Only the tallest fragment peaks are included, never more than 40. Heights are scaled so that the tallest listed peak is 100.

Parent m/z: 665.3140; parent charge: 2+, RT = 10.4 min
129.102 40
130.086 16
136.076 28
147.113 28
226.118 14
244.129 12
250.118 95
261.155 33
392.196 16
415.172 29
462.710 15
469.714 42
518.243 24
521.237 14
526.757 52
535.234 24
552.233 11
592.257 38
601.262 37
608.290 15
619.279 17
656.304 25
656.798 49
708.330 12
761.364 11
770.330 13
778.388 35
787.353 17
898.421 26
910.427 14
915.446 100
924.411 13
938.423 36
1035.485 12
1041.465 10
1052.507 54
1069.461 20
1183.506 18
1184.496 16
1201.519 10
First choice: [Carbamidomethyl]-GYHHRTEMNK
How sure: probable, 90%
Mods: carbamidomethylation on the N-terminus; Chemical formula: C55H84N20O17S; Monoisotopic mass: 1328.6044 Da; Explained intensity: 86%; Backbone bonds with an ion: 9 of 9; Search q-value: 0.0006; Measured neutral mass: 1328.613 Da; Residues the ladder does not order: none
Peak annotations: 915.45 = y7 | 250.12 = a2 | 1052.51 = y8 | 526.76 = y8++ | 656.80 = precursor-NH3++ | 469.71 = b7++ | 129.10 = y1-H2O | 592.26 = b9++ | 938.42 = b7 | 778.39 = y6 | 261.16 = y2 | 415.17 = b3 | 136.08 = imm Y | 147.11 = y1 | 898.42 = y7-NH3 | 656.30 = precursor-H2O++ | 518.24 = y8-NH3++ | 535.23 = b8++ | 1069.46 = b8 | 1183.51 = b9 | 392.20 = y3 | 130.09 = y1-NH3 | 608.29 = y9++ | 521.24 = y4 | 910.43 = a7 | 1035.49 = y8-NH3 | 244.13 = y2-NH3 | 708.33 = b5 | 552.23 = b4 | 761.36 = y6-NH3 | 1041.47 = a8

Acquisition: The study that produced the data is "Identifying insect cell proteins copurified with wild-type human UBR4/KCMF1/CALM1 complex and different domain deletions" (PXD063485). Sample from Trichoplusia ni. enzyme=trypsin. MS2 spectra: HCD, acquired on Orbitrap Exploris 480.